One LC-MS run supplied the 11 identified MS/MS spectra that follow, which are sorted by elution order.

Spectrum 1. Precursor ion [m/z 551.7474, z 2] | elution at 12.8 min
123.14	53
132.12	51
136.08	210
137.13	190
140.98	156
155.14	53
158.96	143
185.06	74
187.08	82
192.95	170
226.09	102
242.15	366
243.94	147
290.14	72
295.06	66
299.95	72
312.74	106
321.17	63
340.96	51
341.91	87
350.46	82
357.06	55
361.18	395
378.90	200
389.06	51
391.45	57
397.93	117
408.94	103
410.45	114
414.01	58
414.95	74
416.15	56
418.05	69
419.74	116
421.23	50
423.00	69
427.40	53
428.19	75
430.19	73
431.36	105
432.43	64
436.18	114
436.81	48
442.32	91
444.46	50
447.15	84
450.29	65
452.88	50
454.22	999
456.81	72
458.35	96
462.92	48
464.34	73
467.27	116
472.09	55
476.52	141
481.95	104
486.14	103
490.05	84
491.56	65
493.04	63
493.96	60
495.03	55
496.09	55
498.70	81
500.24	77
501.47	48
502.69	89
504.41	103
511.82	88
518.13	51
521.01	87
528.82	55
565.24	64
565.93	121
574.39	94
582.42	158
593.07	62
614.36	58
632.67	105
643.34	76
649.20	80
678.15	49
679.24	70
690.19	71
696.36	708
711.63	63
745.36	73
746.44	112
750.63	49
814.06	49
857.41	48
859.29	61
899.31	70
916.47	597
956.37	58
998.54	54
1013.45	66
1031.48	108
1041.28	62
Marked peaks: 136.08 Y immonium | 155.14 y1+ | 187.08 b2+ | 226.09 b3-H2O+ | 242.15 y2+ | 454.22 y4+ | 582.42 y5+ | 649.20 b6+ | 696.36 y6+ | 746.44 b7+ | 916.47 y8+ | 1013.45 y9-H2O+ | 1031.48 y9+
Peptide call: ADGYNQPDSK(+8)
Match confidence: 0.99
Also possible: none close

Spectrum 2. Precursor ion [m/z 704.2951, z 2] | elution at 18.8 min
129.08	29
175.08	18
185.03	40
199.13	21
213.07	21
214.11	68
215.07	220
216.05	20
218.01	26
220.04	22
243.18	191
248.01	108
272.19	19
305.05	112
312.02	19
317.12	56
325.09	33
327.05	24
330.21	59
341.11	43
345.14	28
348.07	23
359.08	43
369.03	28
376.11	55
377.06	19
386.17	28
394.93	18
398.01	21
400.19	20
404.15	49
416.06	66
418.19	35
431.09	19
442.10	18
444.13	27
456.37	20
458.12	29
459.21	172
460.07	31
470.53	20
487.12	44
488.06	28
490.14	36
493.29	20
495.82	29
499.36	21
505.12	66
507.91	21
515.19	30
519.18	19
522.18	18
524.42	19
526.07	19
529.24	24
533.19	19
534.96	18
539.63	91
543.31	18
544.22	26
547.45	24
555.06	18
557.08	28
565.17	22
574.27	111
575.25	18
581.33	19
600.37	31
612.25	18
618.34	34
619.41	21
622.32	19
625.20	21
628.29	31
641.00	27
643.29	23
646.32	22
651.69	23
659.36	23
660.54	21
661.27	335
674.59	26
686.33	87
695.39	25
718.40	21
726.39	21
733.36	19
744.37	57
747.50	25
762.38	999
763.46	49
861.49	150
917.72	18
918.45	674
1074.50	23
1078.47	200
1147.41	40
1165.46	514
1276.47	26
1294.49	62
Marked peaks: 185.03 y1+ | 215.07 a2+ | 243.18 b2+ | 330.21 b3+ | 345.14 y2+ | 459.21 y3+ | 460.07 y3+ 13C | 490.14 b4+ | 529.24 b5-H2O+ | 539.63 y9++ | 574.27 y4+ | 575.25 y4+ 13C | 618.34 a6+ | 628.29 b6-H2O+ | 643.29 y5-H2O+ | 646.32 b6+ | 661.27 y5+ | 695.39 parent-H2O++ | 744.37 y6-H2O+ | 747.50 b7+ | 762.38 y6+ | 763.46 y6+ 13C | 861.49 y7+ | 918.45 y8+ | 1078.47 y9+ | 1147.41 y10-H2O+ | 1165.46 y10+ | 1276.47 y11-H2O+ | 1294.49 y11+
Peptide call: LESC(cam)GVTSDNC(cam)R(+10)
Match confidence: 0.99
Also possible: none close

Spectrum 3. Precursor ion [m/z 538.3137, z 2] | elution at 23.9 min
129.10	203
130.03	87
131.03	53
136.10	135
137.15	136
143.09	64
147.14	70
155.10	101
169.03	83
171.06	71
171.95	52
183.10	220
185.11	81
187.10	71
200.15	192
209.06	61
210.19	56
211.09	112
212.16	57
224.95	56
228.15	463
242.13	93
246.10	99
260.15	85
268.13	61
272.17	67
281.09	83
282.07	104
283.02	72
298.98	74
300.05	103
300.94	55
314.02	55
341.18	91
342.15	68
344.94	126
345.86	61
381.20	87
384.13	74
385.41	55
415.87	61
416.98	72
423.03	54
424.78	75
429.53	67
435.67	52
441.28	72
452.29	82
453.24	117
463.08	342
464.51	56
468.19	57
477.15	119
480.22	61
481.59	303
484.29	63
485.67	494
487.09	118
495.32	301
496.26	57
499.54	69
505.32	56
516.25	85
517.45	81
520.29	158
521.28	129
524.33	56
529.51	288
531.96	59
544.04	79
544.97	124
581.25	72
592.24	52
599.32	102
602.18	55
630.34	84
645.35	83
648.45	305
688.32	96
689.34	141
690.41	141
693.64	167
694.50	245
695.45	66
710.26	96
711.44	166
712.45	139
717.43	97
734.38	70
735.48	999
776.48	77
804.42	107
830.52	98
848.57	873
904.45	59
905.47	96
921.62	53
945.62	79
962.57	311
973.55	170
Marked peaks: 137.15 y1-H2O+ | 155.10 y1+ | 200.15 a2+ | 211.09 b2-NH3+ | 228.15 b2+ | 341.18 b3+ | 381.20 y3+ | 424.78 y7++ | 481.59 y8++ | 648.45 y5+ | 717.43 y6-H2O+ | 735.48 y6+ | 830.52 y7-H2O+ | 848.57 y7+ | 904.45 b8-NH3+ | 921.62 b8+ | 945.62 y8-NH3+ | 962.57 y8+
Peptide call: LNLSTR(+10)PEK(+8)
Match confidence: 0.99
Also possible: none close

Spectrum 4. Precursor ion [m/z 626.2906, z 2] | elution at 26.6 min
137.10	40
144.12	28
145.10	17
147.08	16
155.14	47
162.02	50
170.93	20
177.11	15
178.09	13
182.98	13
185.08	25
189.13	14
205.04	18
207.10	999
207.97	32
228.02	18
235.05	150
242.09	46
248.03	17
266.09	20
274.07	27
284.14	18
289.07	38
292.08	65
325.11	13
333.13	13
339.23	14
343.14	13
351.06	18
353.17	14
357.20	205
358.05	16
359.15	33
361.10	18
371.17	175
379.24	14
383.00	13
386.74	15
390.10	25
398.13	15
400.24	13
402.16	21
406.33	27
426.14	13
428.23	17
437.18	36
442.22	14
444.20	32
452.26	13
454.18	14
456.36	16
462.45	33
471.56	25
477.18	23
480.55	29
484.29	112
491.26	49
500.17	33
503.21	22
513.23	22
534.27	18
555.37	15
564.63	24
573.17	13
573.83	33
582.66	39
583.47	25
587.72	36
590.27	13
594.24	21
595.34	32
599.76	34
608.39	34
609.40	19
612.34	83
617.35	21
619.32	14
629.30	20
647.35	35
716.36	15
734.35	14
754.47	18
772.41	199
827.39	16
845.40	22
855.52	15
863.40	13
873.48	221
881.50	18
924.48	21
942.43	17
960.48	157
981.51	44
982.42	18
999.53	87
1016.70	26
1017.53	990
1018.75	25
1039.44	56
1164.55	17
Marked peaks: 137.10 y1-H2O+ | 155.14 y1+ | 207.10 a2+ | 235.05 b2+ | 266.09 y2-H2O+ | 274.07 b3-H2O+ | 292.08 b3+ | 371.17 y3+ | 437.18 y7++ | 484.29 y4+ | 594.24 y5-H2O+ | 595.34 y5-NH3+ | 612.34 y5+ | 617.35 parent-H2O++ | 772.41 y6+ | 873.48 y7+ | 960.48 y8+ | 999.53 y9-H2O+ | 1017.53 y9+
Peptide call: SFGSTC(cam)QLSEK(+8)
Match confidence: 0.99
Also possible: none close

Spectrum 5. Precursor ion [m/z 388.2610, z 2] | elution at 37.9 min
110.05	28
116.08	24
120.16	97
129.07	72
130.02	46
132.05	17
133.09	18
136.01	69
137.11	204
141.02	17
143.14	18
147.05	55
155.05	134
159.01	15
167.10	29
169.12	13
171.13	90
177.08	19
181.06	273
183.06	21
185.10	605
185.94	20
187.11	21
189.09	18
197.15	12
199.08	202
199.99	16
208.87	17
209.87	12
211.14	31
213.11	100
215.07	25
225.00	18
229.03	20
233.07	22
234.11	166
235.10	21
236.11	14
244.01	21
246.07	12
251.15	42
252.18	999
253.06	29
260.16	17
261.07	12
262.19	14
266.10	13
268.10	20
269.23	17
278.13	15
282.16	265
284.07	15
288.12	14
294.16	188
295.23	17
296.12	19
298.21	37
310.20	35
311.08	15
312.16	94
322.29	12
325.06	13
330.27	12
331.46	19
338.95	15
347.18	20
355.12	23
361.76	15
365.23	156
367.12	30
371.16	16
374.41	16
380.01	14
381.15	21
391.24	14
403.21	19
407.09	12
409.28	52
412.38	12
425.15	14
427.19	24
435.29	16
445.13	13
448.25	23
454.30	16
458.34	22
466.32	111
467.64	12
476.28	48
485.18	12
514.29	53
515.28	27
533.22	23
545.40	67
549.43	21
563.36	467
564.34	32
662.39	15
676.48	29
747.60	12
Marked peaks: 137.11 y1-H2O+ | 155.05 y1+ | 185.10 a2+ | 213.11 b2+ | 234.11 y2-H2O+ | 252.18 y2+ | 282.16 a3+ | 310.20 b3+ | 347.18 y3-H2O+ | 365.23 y3+ | 448.25 y4-H2O+ | 466.32 y4+ | 545.40 y5-H2O+ | 563.36 y5+ | 564.34 y5+ 13C | 676.48 y6+
Peptide call: VLPTIPK(+8)
Match confidence: 0.99
Also possible: none close

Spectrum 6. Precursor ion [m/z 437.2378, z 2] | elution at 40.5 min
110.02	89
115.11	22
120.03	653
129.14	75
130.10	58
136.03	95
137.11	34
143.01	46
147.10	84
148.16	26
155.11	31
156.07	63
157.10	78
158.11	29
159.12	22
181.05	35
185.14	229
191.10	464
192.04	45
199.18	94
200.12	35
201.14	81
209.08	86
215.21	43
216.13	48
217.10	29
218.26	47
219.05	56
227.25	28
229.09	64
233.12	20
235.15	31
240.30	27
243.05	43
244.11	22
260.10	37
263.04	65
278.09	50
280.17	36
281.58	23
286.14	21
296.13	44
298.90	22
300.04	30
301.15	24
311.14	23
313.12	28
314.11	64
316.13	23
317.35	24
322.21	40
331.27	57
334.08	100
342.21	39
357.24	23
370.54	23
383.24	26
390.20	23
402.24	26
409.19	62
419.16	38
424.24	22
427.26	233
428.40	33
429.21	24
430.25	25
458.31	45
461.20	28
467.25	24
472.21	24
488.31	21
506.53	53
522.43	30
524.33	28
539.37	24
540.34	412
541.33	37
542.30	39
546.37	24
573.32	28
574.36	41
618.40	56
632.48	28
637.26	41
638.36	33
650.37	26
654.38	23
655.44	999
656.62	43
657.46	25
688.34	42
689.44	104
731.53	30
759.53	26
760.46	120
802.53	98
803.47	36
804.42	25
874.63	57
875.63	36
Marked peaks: 120.03 F immonium | 185.14 y1+ | 191.10 a2+ | 201.14 b2-H2O+ | 219.05 b2+ | 314.11 y2+ | 316.13 b3-H2O+ | 334.08 b3+ | 427.26 y3+ | 540.34 y4+ | 541.33 y4+ 13C | 542.30 b5-H2O+ | 655.44 y5+ | 656.62 y5+ 13C | 689.44 b6+ | 802.53 y6+ | 803.47 y6+ 13C
Peptide call: AFDIIER(+10)
Match confidence: 0.99
Also possible: none close

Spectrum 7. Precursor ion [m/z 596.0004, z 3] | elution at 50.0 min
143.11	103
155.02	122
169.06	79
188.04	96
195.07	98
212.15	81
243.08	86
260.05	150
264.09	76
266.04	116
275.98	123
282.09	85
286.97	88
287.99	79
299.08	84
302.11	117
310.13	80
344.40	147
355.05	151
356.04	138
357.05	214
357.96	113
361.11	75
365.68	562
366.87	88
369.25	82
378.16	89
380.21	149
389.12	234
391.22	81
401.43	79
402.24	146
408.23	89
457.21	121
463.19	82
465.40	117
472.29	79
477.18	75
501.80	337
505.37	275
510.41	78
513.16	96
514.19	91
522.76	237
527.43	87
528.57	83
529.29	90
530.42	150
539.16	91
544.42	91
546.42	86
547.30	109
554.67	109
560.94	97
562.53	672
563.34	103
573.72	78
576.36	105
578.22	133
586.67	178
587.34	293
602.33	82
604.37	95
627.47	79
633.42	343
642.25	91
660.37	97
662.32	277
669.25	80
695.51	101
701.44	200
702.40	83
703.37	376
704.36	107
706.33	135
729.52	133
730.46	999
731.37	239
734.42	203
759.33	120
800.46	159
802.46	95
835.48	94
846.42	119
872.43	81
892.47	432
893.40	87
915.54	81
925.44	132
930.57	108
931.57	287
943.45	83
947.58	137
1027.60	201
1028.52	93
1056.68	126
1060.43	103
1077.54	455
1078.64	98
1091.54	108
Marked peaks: 243.08 b2-H2O+ | 365.68 y8++ | 369.25 a3+ | 380.21 b3-NH3+ or b7++ | 408.23 y4+ | 472.29 b9++ | 477.18 b4-NH3+ | 505.37 y5+ | 562.53 y6+ or y12++ | 633.42 y7+ | 662.32 b6+ | 695.51 y15++ | 730.46 y8+ | 731.37 y8+ 13C | 759.33 b7+ | 930.57 y10+ | 943.45 b9+ | 1027.60 y11+ | 1028.52 y11+ 13C | 1056.68 b10+
Peptide call: MEK(+8)PPAPPSLPAGPPGVK(+8)
Match confidence: 0.99
Also possible: none close

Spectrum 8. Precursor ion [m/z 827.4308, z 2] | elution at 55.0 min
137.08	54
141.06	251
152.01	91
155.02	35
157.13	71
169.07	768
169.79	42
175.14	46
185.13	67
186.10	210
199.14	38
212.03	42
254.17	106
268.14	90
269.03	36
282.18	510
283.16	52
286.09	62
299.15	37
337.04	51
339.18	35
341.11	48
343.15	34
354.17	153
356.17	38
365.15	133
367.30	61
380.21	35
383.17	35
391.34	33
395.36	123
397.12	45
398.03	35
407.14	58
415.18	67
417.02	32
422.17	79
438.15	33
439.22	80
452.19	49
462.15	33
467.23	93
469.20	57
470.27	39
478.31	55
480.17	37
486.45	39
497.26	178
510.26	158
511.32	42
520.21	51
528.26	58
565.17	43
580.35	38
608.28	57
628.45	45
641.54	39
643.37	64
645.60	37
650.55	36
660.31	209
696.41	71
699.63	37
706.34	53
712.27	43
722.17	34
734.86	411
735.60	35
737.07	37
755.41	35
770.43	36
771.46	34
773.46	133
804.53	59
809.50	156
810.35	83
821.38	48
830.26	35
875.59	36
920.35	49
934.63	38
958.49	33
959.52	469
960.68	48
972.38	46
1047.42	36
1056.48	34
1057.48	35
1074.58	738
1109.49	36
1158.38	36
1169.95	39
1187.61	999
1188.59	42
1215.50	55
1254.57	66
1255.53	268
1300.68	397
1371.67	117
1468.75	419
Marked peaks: 137.08 y1-H2O+ | 155.02 y1+ | 169.07 b2-NH3+ | 186.10 b2+ | 254.17 y2+ | 283.16 b3+ | 354.17 b4+ | 365.15 y3-H2O+ | 383.17 y3+ | 439.22 a5+ | 467.23 b5+ | 497.26 y4+ | 580.35 b6+ | 643.37 y5-NH3+ | 660.31 y5+ | 734.86 y13++ | 755.41 y6-H2O+ | 773.46 y6+ | 959.52 y8+ | 960.68 y8+ 13C | 1056.48 y9-H2O+ | 1057.48 y9-NH3+ | 1074.58 y9+ | 1187.61 y10+ | 1188.59 y10+ 13C | 1254.57 b12-NH3+ | 1300.68 y11+ | 1371.67 y12+ | 1468.75 y13+
Peptide call: GQPAIIDGELYNEVK(+8)
Match confidence: 0.99
Also possible: none close

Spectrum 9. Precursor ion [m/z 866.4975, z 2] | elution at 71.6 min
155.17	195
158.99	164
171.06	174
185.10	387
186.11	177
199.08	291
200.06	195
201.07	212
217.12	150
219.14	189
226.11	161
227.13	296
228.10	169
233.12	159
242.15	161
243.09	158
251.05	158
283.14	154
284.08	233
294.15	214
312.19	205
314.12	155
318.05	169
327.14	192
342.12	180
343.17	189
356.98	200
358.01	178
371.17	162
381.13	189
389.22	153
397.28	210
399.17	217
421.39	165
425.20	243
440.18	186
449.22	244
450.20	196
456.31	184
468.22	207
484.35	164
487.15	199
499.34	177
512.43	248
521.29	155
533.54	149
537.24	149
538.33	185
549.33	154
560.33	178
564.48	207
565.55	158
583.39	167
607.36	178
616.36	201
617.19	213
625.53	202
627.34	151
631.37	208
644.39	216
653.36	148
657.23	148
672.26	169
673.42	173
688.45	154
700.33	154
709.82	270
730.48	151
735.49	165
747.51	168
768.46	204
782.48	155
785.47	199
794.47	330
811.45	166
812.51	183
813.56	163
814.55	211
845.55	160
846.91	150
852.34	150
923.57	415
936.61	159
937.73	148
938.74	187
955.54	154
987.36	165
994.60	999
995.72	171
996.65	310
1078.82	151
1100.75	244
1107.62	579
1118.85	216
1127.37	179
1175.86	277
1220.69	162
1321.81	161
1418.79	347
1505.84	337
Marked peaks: 185.10 y1+ | 227.13 b2+ | 314.12 b3+ | 397.28 y3+ | 484.35 a5+ | 512.43 b5+ | 560.33 y4+ | 607.36 b6-H2O+ | 625.53 b6+ | 631.37 y5+ | 794.47 y6+ | 923.57 y7+ | 994.60 y8+ | 995.72 y8+ 13C | 1107.62 y9+ | 1220.69 y10+ | 1321.81 y11+ | 1418.79 y12+ | 1505.84 y13+
Peptide call: IISPTLLAEYAYVLR(+10)
Match confidence: 0.99
Also possible: none close

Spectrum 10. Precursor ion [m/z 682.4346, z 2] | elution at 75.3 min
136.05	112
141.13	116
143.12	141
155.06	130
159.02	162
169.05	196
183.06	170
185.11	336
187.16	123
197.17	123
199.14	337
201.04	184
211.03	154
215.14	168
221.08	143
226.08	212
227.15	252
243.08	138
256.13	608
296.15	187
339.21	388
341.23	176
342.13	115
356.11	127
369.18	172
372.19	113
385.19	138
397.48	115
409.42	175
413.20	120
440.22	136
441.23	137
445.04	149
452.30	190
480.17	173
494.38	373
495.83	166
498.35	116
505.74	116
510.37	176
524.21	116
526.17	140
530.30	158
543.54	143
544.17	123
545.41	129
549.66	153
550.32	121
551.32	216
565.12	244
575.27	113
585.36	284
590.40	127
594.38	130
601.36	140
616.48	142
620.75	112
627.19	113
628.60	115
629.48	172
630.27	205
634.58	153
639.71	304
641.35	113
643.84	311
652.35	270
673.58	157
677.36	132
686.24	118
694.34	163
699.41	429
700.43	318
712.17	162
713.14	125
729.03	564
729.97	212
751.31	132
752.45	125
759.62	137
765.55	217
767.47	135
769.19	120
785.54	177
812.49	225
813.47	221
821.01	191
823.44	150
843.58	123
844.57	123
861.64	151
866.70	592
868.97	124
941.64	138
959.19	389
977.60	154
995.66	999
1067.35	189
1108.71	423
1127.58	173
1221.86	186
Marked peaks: 143.12 b2+ | 155.06 y1+ | 226.08 y2+ | 256.13 b3+ | 339.21 y3+ | 341.23 a4+ | 369.18 b4+ | 452.30 y4+ | 480.17 b5-H2O+ | 498.35 b5+ | 652.35 y6+ | 673.58 parent-H2O++ | 694.34 b7-H2O+ | 765.55 y7+ | 866.70 y8+ | 995.66 y9+ | 1108.71 y10+ | 1221.86 y11+
Peptide call: AALLETLSLLLAK(+8)
Match confidence: 0.99
Also possible: none close

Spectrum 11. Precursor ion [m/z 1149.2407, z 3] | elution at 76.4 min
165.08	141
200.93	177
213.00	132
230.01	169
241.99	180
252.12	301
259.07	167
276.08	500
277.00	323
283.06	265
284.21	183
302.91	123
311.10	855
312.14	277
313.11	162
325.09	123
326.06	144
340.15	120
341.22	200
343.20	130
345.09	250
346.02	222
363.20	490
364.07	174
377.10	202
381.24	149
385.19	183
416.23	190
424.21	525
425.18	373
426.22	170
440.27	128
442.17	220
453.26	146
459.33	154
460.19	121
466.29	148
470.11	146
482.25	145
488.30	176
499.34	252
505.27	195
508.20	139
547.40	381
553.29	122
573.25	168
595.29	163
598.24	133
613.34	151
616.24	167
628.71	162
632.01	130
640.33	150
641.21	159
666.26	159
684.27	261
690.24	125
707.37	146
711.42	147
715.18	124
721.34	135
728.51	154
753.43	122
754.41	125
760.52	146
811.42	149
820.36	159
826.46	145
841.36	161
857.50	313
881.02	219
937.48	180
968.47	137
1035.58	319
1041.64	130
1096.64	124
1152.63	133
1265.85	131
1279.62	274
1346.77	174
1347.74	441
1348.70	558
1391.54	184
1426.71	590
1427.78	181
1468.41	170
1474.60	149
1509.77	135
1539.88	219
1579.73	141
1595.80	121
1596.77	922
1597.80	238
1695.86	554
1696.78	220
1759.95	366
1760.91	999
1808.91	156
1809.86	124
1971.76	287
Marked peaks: 259.07 b2-NH3+ | 276.08 b2+ | 363.20 y3+ or b3+ | 416.23 b4-H2O+ | 459.33 y4-NH3+ | 505.27 b5+ | 547.40 y5+ | 640.33 y11++ | 707.37 y6+ | 820.36 y7+ or y22+++ | 1035.58 y9+ | 1279.62 y11+ | 1426.71 y12+ | 1427.78 y12+ 13C | 1474.60 b15+ | 1539.88 y13+ | 1579.73 y14-NH3+ | 1596.77 y14+ | 1597.80 y14+ 13C | 1695.86 y15+ | 1696.78 y15+ 13C | 1808.91 y16+ | 1809.86 y16+ 13C
Peptide call: FQSAAIGALQEASEAYLVGLFEDTNLC(cam)AIHAK(+8)
Match confidence: 0.90
Also possible: none close

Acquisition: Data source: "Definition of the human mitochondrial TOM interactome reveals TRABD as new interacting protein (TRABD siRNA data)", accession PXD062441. The analysed material came from Homo sapiens. The study maps the human mitochondrial TOM complex interactome and identifies TRABD as a new interactor. In this dataset, HEK293 cells were treated with TRABD siRNA or non-targeting siRNA, SILAC labelled, and lysates were mixed to measure the effect of TRABD knockdown on the cellular proteome, in four biological replicates with a label switch. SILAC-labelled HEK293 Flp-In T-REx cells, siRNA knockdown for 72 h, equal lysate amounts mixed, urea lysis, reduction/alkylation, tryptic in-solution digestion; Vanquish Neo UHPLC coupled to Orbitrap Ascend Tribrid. Sample details: strain: HEK293 Flp-In T-REx; material: whole cell lysate; medium: SILAC DMEM high glucose with 10% dialyzed FBS; time: 72 h after siRNA transfection; silac mix: TRABD siRNA versus non-targeting siRNA. Protein digestion was performed with trypsin. Spectra were acquired by HCD fragmentation; the instrument was Orbitrap Ascend. Fragment masses are of low resolution, good to about 0.5 m/z.